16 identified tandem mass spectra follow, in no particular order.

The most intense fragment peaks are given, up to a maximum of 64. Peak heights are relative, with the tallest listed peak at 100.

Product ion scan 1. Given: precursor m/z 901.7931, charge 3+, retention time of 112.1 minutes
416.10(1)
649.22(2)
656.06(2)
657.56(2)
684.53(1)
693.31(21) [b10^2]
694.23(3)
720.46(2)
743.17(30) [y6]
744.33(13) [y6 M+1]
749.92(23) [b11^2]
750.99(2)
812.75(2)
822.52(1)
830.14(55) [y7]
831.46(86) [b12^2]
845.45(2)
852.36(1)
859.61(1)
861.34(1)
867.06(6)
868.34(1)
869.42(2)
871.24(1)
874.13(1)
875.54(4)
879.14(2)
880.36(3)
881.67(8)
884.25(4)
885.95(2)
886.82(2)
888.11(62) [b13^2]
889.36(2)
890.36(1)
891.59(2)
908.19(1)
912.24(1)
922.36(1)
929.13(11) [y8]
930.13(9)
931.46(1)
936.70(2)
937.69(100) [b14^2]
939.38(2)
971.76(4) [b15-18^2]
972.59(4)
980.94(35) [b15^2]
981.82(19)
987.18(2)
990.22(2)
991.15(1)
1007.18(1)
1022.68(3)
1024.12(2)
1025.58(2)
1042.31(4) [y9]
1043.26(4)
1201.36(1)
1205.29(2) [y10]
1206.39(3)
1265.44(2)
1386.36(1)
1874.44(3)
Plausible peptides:
  (tmt)-TFC(cam)FTNEGQALYLVSPTEIQR | 90%
Mods: a TMT 6/10/11-plex tag on the N-terminus and carbamidomethylation on C3
Molecular formula: C118[13C]4H188N29[15N]O37S
Calculated monoisotopic mass: 2702.3577 Da
Bonds covered: 6 of 20
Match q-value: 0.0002
From protein: Syntaxin-binding protein 5-like (Stxbp5l, Q5DQR4)
Protein positions: 1029-1049
Order not fixed by the main ion series: T1-A10, P16-R21

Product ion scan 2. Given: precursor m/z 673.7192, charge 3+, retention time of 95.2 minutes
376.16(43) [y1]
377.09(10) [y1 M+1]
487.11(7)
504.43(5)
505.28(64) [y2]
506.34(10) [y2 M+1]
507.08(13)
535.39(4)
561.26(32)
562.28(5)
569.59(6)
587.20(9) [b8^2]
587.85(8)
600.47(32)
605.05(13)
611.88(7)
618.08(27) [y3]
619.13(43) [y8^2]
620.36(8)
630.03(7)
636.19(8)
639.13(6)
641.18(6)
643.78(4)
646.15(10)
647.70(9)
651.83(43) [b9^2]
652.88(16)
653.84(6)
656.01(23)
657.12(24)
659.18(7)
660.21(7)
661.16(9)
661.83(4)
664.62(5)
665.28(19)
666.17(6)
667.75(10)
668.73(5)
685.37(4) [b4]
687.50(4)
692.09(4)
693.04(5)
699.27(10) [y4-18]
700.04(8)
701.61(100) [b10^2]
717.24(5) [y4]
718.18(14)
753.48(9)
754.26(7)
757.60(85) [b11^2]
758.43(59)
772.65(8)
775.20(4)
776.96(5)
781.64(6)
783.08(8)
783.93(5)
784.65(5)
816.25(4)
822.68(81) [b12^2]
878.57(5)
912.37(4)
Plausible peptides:
  (tmt)-LNVEPDYLEVLEK(tmt) | 99%
Mods: a TMT 6/10/11-plex tag on the N-terminus and a TMT 6/10/11-plex tag on K13
Molecular formula: C87[13C]8H153N17[15N]2O28
Calculated monoisotopic mass: 2018.1342 Da
Bonds covered: 7 of 12
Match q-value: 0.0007
From protein: SLIT and NTRK-like protein 5 (Slitrk5, Q810B7)
Protein positions: 938-950
Order not fixed by the main ion series: L1-E4, D6-L8

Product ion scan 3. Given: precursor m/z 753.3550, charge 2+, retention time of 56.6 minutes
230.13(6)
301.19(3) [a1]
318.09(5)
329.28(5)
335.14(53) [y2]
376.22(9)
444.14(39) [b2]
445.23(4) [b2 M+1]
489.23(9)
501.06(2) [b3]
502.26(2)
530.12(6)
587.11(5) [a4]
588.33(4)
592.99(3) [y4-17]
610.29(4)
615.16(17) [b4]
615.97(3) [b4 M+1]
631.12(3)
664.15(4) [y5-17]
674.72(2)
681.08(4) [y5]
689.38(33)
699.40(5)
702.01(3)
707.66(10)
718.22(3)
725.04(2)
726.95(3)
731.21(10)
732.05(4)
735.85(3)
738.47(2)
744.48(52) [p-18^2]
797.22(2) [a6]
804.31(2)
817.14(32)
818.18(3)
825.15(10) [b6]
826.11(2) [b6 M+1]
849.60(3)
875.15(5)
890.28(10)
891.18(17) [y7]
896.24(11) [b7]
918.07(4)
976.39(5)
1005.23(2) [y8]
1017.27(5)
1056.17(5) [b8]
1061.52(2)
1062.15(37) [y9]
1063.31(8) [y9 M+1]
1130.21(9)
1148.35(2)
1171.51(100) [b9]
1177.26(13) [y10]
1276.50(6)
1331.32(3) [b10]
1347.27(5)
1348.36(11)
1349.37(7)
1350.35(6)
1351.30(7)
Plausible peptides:
  (tmt)-VDGNPLAC(cam)DC(cam)R | 99%
Mods: a TMT 6/10/11-plex tag on the N-terminus, carbamidomethylation on C8 and carbamidomethylation on C10
Molecular formula: C57[13C]4H101N18[15N]O21S2
Calculated monoisotopic mass: 1504.6965 Da
Bonds covered: 9 of 10
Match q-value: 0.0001
From protein: Leucine-rich repeat and immunoglobulin-like domain-containing nogo receptor-interacting protein 3 (Lingo3, Q6GQU6)
Protein positions: 348-358
Order not fixed by the main ion series: P5-L6

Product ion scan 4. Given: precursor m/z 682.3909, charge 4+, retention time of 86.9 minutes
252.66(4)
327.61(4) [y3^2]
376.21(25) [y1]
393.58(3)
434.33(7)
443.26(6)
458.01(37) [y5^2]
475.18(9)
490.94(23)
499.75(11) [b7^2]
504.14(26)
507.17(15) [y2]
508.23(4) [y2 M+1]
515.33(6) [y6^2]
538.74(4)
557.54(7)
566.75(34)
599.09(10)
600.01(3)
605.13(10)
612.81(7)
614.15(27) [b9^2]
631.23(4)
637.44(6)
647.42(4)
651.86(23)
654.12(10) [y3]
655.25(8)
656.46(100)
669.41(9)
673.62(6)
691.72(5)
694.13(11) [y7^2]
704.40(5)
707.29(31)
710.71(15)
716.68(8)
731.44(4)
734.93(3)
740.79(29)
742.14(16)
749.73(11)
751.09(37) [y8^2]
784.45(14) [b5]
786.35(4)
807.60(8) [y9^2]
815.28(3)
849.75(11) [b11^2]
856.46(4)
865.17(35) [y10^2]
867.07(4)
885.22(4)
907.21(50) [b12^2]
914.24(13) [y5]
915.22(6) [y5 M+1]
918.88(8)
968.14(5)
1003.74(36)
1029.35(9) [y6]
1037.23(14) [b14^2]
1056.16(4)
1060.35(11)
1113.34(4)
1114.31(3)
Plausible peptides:
  (tmt)-QLALETIDINK(tmt)DPYFMK(tmt) | 99%
Mods: a TMT 6/10/11-plex tag on the N-terminus, a TMT 6/10/11-plex tag on K11 and a TMT 6/10/11-plex tag on K17
Molecular formula: C117[13C]12H207N24[15N]3O34S
Calculated monoisotopic mass: 2725.5333 Da
Bonds covered: 10 of 16
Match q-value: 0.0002
From protein: Splicing factor 3A subunit 2 (Sf3a2, Q62203)
Protein positions: 32-48
Order not fixed by the main ion series: Q1-E5, T6-I7, P13-Y14

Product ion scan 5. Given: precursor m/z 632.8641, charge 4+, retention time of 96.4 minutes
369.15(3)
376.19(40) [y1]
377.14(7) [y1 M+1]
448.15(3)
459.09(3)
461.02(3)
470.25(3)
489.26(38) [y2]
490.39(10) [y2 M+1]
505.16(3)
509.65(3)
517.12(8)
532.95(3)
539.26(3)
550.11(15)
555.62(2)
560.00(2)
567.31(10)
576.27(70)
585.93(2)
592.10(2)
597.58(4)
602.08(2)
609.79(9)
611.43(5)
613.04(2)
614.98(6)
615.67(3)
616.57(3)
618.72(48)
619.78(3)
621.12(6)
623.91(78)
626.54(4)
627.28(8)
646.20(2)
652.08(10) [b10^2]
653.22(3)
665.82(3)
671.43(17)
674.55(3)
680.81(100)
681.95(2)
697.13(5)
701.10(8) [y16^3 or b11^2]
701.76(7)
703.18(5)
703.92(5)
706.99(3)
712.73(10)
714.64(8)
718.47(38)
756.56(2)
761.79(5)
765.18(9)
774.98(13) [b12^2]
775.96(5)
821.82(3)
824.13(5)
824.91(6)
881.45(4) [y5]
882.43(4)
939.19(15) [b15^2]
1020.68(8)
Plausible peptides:
  (tmt)-VVMAPHEPLVVFVDNYIK(tmt) | 90%
Mods: a TMT 6/10/11-plex tag on the N-terminus and a TMT 6/10/11-plex tag on K18
Molecular formula: C114[13C]8H192N24[15N]2O29S
Calculated monoisotopic mass: 2527.4278 Da
Bonds covered: 6 of 17
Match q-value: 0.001
From protein: Vacuolar protein sorting-associated protein 53 homolog (Vps53, Q8CCB4)
Protein positions: 742-759
Order not fixed by the main ion series: V1-V10, V11-F12, D14-N15

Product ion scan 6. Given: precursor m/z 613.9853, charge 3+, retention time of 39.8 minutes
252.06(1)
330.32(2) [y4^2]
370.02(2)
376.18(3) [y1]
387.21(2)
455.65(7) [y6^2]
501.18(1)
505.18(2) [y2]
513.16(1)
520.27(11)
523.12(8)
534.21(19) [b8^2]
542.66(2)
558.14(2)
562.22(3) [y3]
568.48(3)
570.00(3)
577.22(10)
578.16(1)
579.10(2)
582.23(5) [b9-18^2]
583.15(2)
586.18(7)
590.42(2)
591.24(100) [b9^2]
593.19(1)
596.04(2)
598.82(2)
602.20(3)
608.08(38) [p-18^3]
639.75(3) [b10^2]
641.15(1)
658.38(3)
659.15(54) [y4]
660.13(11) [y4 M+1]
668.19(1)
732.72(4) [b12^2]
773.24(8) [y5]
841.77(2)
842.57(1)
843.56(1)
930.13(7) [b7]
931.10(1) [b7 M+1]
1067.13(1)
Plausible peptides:
  (tmt)-GTLGPC(cam)DHNPGEK(tmt) | 99%
Mods: a TMT 6/10/11-plex tag on the N-terminus, carbamidomethylation on C6 and a TMT 6/10/11-plex tag on K13
Molecular formula: C72[13C]8H128N20[15N]2O25S
Calculated monoisotopic mass: 1838.9351 Da
Bonds covered: 6 of 12
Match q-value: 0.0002
From protein: Calmodulin-regulated spectrin-associated protein 2 (Camsap2, Q8C1B1)
Protein positions: 1031-1043
Order not fixed by the main ion series: G1-D7

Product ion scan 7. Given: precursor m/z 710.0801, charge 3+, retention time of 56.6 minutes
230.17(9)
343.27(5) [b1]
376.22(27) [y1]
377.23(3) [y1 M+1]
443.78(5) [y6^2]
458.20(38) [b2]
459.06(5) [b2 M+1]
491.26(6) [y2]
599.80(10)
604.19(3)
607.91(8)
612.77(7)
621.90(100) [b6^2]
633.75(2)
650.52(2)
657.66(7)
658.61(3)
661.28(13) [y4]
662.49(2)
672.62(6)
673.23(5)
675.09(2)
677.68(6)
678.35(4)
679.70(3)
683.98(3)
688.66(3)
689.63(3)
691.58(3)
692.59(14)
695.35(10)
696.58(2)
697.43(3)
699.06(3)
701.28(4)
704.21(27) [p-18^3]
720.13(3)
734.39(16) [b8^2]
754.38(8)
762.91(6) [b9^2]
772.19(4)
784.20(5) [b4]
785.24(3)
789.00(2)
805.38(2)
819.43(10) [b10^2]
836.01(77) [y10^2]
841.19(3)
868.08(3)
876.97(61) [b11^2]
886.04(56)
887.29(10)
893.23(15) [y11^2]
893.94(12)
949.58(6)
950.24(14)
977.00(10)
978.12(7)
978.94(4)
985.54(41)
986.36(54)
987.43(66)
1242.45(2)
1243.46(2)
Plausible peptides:
  (tmt)-LDYYTK(tmt)PQGLDK(tmt) | 98%
Mods: a TMT 6/10/11-plex tag on the N-terminus, a TMT 6/10/11-plex tag on K6 and a TMT 6/10/11-plex tag on K12
Molecular formula: C90[13C]12H161N18[15N]3O27
Calculated monoisotopic mass: 2127.2184 Da
Bonds covered: 8 of 11
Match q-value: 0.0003
From protein: Ankyrin repeat and MYND domain-containing protein 2 (Ankmy2, Q3TPE9)
Protein positions: 141-152
Order not fixed by the main ion series: T5-K6, P7-Q8

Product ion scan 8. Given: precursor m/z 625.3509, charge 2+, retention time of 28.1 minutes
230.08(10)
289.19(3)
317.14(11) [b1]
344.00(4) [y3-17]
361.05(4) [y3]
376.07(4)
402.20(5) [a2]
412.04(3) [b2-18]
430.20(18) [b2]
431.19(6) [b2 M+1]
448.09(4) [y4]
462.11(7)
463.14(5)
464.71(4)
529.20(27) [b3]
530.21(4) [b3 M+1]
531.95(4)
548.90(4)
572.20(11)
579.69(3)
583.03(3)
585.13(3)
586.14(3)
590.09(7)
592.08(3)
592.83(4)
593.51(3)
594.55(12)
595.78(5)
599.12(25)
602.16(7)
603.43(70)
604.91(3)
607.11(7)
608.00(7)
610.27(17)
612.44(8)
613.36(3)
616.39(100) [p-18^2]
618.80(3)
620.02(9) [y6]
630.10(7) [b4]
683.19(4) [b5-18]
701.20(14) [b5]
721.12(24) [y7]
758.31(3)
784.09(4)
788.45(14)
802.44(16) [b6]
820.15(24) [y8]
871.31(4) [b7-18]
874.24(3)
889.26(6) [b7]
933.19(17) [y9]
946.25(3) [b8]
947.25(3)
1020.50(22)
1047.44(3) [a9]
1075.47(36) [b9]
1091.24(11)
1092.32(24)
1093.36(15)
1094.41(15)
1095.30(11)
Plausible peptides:
  (tmt)-SLVTATSGER | 99%
Mods: a TMT 6/10/11-plex tag on the N-terminus
Molecular formula: C49[13C]4H93N14[15N]O19
Calculated monoisotopic mass: 1248.6877 Da
Bonds covered: 9 of 9
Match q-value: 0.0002
From protein: DNA-dependent protein kinase catalytic subunit (Prkdc, P97313)
Protein positions: 868-877
Order not fixed by the main ion series: none

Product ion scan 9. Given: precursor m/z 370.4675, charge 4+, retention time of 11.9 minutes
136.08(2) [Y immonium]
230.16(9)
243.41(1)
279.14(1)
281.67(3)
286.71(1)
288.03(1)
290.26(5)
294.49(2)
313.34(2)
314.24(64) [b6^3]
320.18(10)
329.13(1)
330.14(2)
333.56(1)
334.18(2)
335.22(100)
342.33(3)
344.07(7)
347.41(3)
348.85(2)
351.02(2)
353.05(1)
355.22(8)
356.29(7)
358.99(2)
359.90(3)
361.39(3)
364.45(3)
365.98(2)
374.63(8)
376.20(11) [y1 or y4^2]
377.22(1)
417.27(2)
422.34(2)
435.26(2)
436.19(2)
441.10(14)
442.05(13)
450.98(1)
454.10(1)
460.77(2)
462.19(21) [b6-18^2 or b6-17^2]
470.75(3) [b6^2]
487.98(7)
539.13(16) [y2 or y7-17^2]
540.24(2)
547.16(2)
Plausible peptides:
  (tmt)-RGERPDYK(tmt) | 90%
Mods: a TMT 6/10/11-plex tag on the N-terminus and a TMT 6/10/11-plex tag on K8
Molecular formula: C59[13C]8H109N17[15N]2O18
Calculated monoisotopic mass: 1477.8407 Da
Bonds covered: 1 of 7
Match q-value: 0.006
From protein: Serine/arginine repetitive matrix protein 2 (Srrm2, Q8BTI8)
Protein positions: 30-37
Order not fixed by the main ion series: R1-D6, Y7-K8

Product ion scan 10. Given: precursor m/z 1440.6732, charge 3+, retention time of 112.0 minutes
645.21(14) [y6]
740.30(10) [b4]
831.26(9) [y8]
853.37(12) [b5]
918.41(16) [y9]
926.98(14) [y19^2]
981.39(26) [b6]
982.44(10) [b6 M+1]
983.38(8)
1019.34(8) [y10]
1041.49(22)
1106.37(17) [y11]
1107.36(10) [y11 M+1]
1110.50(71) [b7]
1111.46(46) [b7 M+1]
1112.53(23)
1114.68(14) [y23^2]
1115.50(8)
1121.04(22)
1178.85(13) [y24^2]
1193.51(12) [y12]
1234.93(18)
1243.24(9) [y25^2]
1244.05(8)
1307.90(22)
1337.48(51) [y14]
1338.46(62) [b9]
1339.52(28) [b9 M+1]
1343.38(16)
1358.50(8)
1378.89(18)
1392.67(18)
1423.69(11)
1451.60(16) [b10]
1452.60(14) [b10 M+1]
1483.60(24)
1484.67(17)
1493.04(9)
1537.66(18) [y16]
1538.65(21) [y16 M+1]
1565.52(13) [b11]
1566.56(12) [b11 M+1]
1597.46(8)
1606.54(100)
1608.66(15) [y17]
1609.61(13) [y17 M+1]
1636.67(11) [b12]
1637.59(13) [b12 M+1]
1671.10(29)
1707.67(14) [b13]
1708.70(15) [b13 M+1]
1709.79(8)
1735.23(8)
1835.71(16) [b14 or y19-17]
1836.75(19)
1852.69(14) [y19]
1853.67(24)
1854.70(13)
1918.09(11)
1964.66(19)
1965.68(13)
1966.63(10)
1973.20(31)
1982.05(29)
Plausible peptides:
  (tmt)-MYTDIQEPMLNAAQEQFGGNPFATVGSSSTSGEGTQPSR | 99%
Mods: a TMT 6/10/11-plex tag on the N-terminus
Molecular formula: C180[13C]4H284N49[15N]O66S2
Calculated monoisotopic mass: 4318.9950 Da
Bonds covered: 22 of 38
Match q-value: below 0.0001
From protein: Ubiquilin-2 (Ubqln2, Q9QZM0)
Protein positions: 282-320
Order not fixed by the main ion series: M1-D4, P8-M9, F17-N20, P21-F22, T24-V25, G26-S27, G32-E33, G34-R39

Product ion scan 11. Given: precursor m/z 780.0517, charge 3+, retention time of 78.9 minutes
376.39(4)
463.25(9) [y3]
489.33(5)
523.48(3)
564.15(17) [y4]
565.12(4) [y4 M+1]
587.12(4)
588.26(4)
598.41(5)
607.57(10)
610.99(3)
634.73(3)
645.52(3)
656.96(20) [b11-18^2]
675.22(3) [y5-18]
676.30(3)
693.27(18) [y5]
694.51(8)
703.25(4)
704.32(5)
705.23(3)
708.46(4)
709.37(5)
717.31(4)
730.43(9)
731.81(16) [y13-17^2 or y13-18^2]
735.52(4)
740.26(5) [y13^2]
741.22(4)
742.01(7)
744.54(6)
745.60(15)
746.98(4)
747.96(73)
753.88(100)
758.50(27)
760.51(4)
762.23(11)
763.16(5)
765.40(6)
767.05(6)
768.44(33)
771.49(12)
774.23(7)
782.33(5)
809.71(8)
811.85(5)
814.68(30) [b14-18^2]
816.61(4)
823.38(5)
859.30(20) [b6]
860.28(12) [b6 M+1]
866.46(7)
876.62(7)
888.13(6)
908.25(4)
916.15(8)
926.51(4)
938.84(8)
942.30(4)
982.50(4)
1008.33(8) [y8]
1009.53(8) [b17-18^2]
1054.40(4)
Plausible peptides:
  (tmt)-VQSDSLPSTSVDSIETC(cam)QR | 90%
Mods: a TMT 6/10/11-plex tag on the N-terminus and carbamidomethylation on C17
Molecular formula: C92[13C]4H161N26[15N]O38S
Calculated monoisotopic mass: 2337.1321 Da
Bonds covered: 5 of 18
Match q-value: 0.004
From protein: Sentrin-specific protease 7 (Senp7, Q8BUH8)
Protein positions: 124-142
Order not fixed by the main ion series: V1-L6, P7-V11, D12-I14, C17-R19

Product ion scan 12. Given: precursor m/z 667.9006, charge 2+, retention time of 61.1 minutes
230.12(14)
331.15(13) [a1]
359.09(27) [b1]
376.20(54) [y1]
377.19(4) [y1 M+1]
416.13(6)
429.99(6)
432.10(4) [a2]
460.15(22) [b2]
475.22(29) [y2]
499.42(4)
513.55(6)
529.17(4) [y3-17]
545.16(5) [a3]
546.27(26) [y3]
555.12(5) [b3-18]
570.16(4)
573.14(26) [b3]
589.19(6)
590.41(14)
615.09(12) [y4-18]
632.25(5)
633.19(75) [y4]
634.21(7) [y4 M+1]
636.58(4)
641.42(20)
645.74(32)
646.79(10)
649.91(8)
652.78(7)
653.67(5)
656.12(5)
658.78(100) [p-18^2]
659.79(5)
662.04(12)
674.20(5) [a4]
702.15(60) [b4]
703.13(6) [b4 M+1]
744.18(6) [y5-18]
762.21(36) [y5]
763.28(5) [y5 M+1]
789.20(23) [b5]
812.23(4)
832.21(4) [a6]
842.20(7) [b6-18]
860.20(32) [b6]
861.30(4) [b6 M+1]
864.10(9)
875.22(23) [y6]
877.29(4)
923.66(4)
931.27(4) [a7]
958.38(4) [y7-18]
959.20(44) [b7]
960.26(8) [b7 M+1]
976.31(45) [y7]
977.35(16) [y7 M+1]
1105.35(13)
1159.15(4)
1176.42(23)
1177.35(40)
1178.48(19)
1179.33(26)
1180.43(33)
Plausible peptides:
  (tmt)-ETLESAVK(tmt) | 99%
Mods: a TMT 6/10/11-plex tag on the N-terminus and a TMT 6/10/11-plex tag on K8
Molecular formula: C53[13C]8H105N11[15N]2O19
Calculated monoisotopic mass: 1333.7859 Da
Bonds covered: 7 of 7
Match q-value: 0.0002
From protein: Coiled-coil domain-containing protein 91 (Ccdc91, Q9D8L5)
Protein positions: 302-309
Order not fixed by the main ion series: none

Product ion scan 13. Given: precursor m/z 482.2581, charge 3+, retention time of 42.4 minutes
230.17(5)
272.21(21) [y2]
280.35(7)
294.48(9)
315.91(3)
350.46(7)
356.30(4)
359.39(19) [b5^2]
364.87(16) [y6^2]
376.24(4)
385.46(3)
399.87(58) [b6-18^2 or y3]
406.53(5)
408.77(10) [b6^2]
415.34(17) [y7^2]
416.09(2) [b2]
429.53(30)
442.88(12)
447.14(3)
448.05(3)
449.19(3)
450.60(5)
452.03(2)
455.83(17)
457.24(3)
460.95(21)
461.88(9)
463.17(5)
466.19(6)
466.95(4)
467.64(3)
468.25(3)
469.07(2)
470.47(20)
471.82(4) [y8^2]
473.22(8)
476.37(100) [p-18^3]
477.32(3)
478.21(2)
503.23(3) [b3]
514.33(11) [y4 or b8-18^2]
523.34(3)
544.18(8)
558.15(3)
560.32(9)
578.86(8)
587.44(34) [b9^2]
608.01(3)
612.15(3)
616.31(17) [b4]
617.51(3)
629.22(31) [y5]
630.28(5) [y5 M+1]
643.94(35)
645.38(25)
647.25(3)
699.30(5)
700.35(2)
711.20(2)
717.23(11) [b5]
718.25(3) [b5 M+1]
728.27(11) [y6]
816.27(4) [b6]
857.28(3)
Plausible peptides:
  (tmt)-GESLTVDNQPR | 99%
Mods: a TMT 6/10/11-plex tag on the N-terminus
Molecular formula: C57[13C]4H102N17[15N]O22
Calculated monoisotopic mass: 1443.7521 Da
Bonds covered: 6 of 10
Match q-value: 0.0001
From protein: Exocyst complex component 4 (Exoc4, O35382)
Protein positions: 327-337
Order not fixed by the main ion series: G1-E2, D7-Q9, P10-R11

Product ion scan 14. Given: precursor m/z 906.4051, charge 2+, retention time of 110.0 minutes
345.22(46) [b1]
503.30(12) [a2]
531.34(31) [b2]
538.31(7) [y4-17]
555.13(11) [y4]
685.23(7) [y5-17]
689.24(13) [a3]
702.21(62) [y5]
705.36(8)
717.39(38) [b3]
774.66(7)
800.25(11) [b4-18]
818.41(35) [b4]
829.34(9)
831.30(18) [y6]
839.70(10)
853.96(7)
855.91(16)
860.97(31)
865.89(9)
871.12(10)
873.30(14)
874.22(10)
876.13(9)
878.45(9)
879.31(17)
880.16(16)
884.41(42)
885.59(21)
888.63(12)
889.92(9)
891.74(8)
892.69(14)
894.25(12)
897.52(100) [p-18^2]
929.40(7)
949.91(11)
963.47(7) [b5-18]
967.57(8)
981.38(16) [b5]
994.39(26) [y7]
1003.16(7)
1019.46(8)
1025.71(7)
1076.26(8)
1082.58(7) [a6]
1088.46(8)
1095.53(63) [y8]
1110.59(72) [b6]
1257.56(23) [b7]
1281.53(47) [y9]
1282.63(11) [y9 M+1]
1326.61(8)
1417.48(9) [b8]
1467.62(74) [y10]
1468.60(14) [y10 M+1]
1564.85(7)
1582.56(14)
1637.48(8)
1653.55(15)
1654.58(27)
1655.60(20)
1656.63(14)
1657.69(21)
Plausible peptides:
  (tmt)-DWWTYEFC(cam)YGR | 99%
Mods: a TMT 6/10/11-plex tag on the N-terminus and carbamidomethylation on C8
Molecular formula: C83[13C]4H111N18[15N]O22S
Calculated monoisotopic mass: 1810.7976 Da
Bonds covered: 8 of 10
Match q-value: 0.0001
From protein: Protein OS-9 (Os9, Q8K2C7)
Protein positions: 116-126
Order not fixed by the main ion series: Y9-R11

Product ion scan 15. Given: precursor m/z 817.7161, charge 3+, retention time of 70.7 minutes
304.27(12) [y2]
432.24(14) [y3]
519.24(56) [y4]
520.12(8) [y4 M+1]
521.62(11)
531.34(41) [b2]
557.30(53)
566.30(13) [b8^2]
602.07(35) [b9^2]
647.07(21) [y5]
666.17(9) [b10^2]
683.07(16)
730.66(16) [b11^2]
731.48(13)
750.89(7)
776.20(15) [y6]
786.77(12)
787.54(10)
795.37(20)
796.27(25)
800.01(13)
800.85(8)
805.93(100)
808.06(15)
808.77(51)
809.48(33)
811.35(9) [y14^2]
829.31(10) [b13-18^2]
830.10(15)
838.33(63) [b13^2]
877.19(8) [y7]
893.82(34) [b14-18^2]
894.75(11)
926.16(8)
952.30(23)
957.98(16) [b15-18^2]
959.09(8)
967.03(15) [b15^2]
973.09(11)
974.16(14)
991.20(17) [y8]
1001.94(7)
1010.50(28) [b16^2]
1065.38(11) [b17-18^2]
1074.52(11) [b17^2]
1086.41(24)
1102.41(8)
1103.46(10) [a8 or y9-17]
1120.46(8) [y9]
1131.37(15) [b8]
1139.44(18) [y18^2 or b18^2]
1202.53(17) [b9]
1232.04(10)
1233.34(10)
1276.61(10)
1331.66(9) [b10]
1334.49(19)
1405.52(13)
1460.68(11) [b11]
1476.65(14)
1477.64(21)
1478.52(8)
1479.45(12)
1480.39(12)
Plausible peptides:
  (ac)-MK(tmt)PAMETAAEENTEQSQER | 99%
Mods: acetylation on the N-terminus and a TMT 6/10/11-plex tag on K2
Molecular formula: C96[13C]4H164N27[15N]O39S2
Calculated monoisotopic mass: 2450.1256 Da
Bonds covered: 12 of 18
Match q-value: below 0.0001
From protein: Neuronal membrane glycoprotein M6-b (Gpm6b, P35803)
Protein positions: 1-19
Order not fixed by the main ion series: M1-K2, P3-M5, E6-A8, E18-R19

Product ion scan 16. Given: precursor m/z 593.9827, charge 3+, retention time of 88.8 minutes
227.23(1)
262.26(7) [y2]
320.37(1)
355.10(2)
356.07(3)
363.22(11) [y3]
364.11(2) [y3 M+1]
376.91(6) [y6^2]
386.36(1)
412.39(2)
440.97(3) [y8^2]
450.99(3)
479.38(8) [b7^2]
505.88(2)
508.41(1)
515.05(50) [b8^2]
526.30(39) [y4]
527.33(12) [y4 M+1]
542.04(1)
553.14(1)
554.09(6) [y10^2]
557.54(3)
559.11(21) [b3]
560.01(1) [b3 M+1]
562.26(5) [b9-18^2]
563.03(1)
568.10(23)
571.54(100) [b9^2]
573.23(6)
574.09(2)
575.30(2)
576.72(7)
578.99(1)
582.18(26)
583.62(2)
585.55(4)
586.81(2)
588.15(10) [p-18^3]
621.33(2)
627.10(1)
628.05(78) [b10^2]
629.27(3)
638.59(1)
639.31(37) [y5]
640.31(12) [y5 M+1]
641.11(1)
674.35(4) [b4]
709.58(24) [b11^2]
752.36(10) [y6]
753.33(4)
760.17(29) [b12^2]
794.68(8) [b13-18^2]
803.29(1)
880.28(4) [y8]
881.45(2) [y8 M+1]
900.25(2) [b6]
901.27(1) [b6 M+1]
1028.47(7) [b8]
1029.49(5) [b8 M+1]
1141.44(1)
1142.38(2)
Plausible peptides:
  (tmt)-ELSDPEGAIIYTSR | 99%
Mods: a TMT 6/10/11-plex tag on the N-terminus
Molecular formula: C75[13C]4H127N18[15N]O27
Calculated monoisotopic mass: 1778.9253 Da
Bonds covered: 9 of 13
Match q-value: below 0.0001
From protein: Phosphoribosylformylglycinamidine synthase (Pfas, Q5SUR0)
Protein positions: 528-541
Order not fixed by the main ion series: E1-S3, P5-E6, S13-R14

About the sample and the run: Organism(s): Mus musculus. Proteins were cut into peptides with trypsin. Fragmentation by CID. Fragment m/z values are accurate only to about 0.5.